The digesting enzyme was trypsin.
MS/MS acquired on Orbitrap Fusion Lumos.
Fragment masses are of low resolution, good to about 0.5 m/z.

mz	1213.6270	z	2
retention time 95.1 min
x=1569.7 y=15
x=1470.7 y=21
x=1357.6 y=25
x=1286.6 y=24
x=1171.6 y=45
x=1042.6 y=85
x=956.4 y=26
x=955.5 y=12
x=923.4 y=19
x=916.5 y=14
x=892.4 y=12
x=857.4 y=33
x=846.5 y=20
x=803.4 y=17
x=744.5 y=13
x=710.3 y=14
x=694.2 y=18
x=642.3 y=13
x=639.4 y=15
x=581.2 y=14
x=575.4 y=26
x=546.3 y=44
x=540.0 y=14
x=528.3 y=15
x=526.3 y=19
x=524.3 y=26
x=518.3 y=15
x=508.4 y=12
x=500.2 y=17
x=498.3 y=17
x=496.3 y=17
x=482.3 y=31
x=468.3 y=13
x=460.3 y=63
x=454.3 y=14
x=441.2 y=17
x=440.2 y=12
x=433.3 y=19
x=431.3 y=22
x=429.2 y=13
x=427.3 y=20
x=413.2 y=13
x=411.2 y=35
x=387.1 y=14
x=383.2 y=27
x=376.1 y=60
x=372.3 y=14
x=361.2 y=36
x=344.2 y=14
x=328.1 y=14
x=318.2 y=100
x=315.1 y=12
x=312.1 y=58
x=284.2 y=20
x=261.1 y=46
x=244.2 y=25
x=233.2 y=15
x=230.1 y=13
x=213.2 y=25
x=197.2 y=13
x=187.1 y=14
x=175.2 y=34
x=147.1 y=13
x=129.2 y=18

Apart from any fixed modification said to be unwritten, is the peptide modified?
Yes, it carries oxidation on M3.

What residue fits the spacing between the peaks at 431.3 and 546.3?
It works out to 115.0, which fits aspartate (D) (residue mass 115.0).

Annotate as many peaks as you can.
175.2 (y1), 361.2 (y3), 460.3 (y4), 575.4 (y5), 846.5 (y8), 1042.6 (y10), 1171.6 (y11), 1286.6 (y12), 1357.6 (y13), 1470.7 (y14), 1569.7 (y15), 892.4 (y17++), 318.2 (b3), 431.3 (b4), 546.3 (b5), 857.4 (b8), 956.4 (b9), 344.2 (y3-NH3), 413.2 (b4-H2O), 528.3 (b5-H2O), 518.3 (a5)

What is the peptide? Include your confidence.
1. GLM[Oxidation]LDPDVVIADEPVSALDVSVR, firm

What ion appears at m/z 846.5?
You are looking at y8 at m/z 846.5, which corresponds to the last 8 residues (SALDVSVR), charge 1+.